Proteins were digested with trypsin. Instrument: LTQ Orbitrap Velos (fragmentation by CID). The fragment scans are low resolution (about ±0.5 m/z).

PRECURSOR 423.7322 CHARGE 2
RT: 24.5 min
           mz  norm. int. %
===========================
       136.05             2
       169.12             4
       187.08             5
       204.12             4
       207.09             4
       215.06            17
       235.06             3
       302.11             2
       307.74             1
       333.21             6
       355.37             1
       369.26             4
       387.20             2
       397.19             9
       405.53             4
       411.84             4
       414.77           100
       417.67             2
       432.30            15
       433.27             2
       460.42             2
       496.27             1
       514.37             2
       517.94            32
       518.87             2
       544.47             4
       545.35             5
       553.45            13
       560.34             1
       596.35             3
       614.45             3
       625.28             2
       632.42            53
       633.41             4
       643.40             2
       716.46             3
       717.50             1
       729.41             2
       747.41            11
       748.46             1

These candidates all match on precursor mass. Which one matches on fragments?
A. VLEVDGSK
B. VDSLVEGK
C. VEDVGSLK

Result: B, VDSLVEGK. Compare the matched b and y ions: 1 for A, 11 for B and 1 for C.

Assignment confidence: 0.99
Marked peaks: [(204.12, "y2+"), (215.06, "b2+"), (302.11, "b3+"), (333.21, "y3+"), (397.19, "b4-H2O+"), (414.77, "precursor-H2O++"), (432.30, "y4+"), (433.27, "y4+ 13C"), (496.27, "b5-H2O+"), (514.37, "b5+"), (545.35, "y5+"), (614.45, "y6-H2O+"), (625.28, "b6-H2O+"), (632.42, "y6+"), (633.41, "y6+ 13C"), (643.40, "b6+"), (729.41, "y7-H2O+"), (747.41, "y7+"), (748.46, "y7+ 13C")]